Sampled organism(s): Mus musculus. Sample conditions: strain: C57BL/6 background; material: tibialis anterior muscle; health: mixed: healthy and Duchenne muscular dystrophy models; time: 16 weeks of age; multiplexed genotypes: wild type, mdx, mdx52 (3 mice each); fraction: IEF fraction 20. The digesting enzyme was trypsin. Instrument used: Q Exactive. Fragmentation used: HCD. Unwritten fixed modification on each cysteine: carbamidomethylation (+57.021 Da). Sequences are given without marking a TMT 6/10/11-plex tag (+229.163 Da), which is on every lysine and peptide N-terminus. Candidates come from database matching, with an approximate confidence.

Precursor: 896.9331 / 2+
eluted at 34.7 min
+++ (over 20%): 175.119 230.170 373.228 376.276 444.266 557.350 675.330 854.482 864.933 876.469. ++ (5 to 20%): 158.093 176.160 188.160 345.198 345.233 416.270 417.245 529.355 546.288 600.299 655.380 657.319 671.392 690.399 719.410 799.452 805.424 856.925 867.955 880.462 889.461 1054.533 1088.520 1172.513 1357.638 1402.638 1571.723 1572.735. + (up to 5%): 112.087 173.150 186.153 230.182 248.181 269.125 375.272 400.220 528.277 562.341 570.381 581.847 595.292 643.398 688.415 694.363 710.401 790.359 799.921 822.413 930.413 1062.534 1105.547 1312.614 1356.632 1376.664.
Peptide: E(me)AINQGM(ox)DEELER - 0.90
Modified residues: methylation on E1 and oxidation on M7; Cleavages seen: 10 of 12; From protein: Pyruvate dehydrogenase E1 component subunit beta, mitochondrial (Pdhb, Q9D051); Taxon: Mus musculus
Peaks accounted for: 230.170 is whole tag, 864.933 is precursor-CH4SO 2+, 444.266 is b(2), 373.228 is b(1), 175.119 is y(1), 675.330 is y(5), 557.350 is b(3), 345.233 is a(1), 671.392 is b(4), 417.245 is y(3), 416.270 is a(2), 799.452 is b(5), 158.093 is y(1)-NH3, 529.355 is a(3), 1402.638 is y(12)-H2O, 546.288 is y(4), 1054.533 is b(8)-CH4SO, 657.319 is y(5)-H2O, 1172.513 is y(10)-CH4SO, 930.413 is y(8)-CH4SO, 112.087 is immonium R-NH3, 790.359 is y(6), 1356.632 is y(12)-CH4SO, 400.220 is y(3)-NH3, 528.277 is y(4)-H2O, 643.398 is a(4), 1312.614 is b(10)-CH4SO